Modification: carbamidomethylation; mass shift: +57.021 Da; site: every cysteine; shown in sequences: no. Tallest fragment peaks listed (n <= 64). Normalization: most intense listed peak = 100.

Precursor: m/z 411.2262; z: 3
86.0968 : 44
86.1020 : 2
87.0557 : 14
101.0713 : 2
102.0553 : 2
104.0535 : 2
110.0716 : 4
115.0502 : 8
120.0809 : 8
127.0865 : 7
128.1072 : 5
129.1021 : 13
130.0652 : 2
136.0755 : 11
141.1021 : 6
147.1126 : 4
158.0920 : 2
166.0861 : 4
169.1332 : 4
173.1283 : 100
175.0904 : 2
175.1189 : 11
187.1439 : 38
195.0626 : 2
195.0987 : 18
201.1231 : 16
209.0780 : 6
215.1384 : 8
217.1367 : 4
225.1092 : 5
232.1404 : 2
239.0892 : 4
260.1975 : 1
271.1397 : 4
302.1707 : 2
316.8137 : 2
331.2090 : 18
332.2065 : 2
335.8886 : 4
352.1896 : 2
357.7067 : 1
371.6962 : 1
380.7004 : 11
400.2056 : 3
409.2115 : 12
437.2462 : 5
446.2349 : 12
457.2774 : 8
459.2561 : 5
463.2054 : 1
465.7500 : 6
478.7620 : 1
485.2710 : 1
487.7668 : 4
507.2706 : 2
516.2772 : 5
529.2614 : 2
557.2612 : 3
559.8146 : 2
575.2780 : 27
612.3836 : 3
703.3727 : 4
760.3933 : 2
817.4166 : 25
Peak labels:
175.1189 y1 +R
331.2090 y3 +GV
446.2349 y4 +D
575.2780 y5 +E
817.4166 y6 +K[GG]
409.2115 y6^2+
465.7500 y7^2+ +L
516.2772 y8^2+ +T
201.1231 b2 +SI
302.1707 b3 +T
158.0920 y1-NH3
400.2056 y6-H2O^2+
507.2706 y8-H2O^2+
173.1283 a2
187.1439 int. IT-CO
215.1384 int. IT
457.2774 int. TLK[GG]
485.2710 int. LK[GG]E
86.0968 imm(L/I)
102.0553 imm(E)
Proposed peptide: SITLK[GG]EDGVR
Confidence in the match: very high
Runners-up: none found
Formula: C51H90N16O19 | Calculated mass: 1230.6568 Da | Intensity explained: 63% | Backbone bonds with an ion: 7 of 9 | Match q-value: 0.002 | Order not shown by the fragments: S1-I2, G8-V9

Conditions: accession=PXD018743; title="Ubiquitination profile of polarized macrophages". organism=Mus musculus. Recorded for this sample: material: macrophages; treatment: lipopolysaccharide; extract: K-ε-GG ubiquitin remnant peptide enrichment. The peptides come from proteins digested with trypsin. Instrument: Q Exactive (fragmentation by HCD).